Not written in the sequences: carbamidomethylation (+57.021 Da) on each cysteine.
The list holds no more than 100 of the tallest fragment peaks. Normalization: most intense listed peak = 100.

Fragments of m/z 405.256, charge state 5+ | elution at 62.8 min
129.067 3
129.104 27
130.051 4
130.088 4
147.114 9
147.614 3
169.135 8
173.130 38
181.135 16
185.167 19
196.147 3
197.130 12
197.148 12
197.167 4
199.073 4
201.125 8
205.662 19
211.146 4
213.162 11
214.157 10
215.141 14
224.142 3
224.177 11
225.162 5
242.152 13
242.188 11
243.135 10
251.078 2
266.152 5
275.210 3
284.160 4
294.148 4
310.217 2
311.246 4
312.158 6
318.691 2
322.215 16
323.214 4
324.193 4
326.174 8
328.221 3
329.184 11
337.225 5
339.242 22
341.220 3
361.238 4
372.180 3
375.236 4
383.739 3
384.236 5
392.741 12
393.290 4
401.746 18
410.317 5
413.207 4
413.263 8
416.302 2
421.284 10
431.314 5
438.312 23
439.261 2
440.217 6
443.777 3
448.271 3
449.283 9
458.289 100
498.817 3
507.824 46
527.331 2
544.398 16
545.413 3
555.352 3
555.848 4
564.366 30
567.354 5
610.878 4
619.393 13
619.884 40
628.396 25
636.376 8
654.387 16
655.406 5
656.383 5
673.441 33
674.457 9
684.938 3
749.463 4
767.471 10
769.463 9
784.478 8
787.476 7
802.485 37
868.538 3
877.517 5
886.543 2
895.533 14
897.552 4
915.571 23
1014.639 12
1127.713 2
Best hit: KLPVESIQIVLEELRKK - 0.99
Modified residues: none | Elemental formula: C92H164N24O26 | Cleavages seen: 15 of 16 | Source protein: Vacuolar protein-sorting-associated protein 25 (VPS25, Q9BRG1) | Species: Homo sapiens | Neutral mass: 2021.244 Da | Residues the ladder does not order: K1-L2
Labelled peaks:
129.104	y1-H2O
130.088	y1-NH3
147.114	y1
169.135	internal PV-CO
173.130	internal SI-CO
185.167	internal IV-CO
197.130	internal PV
201.125	internal SI
211.146	b4-NH3++
213.162	internal IV
214.157	internal IQ-CO
215.141	internal LE-CO
224.177	b2-H2O
225.162	b2-NH3
242.152	internal IQ
242.188	b2
243.135	internal LE
275.210	y2
310.217	internal LPV
311.246	a3
318.691	b6-H2O++
322.215	b3-NH3
326.174	internal PVE
328.221	y5-H2O++
329.184	internal SIQ
337.225	y5++
339.242	b3
341.220	internal QIV
372.180	internal LEE
375.236	b7-H2O++
384.236	b7++
392.741	y6-H2O++
401.746	y6++
410.317	a4
413.207	internal PVES
421.284	b4-NH3
431.314	y3
438.312	b4
439.261	b8-H2O++
448.271	b8++
449.283	y7-H2O++
458.289	y7++
498.817	y8-H2O++
507.824	y8++
527.331	internal ELRK
544.398	y4
555.848	y9-NH3++
564.366	y9++
567.354	b5
619.393	y10-H2O++
619.884	y10-NH3++
628.396	y10++
636.376	b6-H2O
654.387	b6
673.441	y5
684.938	y11++
749.463	b7-H2O
767.471	b7
784.478	y6-H2O
787.476	b14-H2O++
802.485	y6
877.517	b8-H2O
895.533	b8
897.552	y7-H2O
915.571	y7
1014.639	y8

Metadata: Origin (species): Homo sapiens. The proteins had been digested by trypsin. The method of fragmentation was HCD.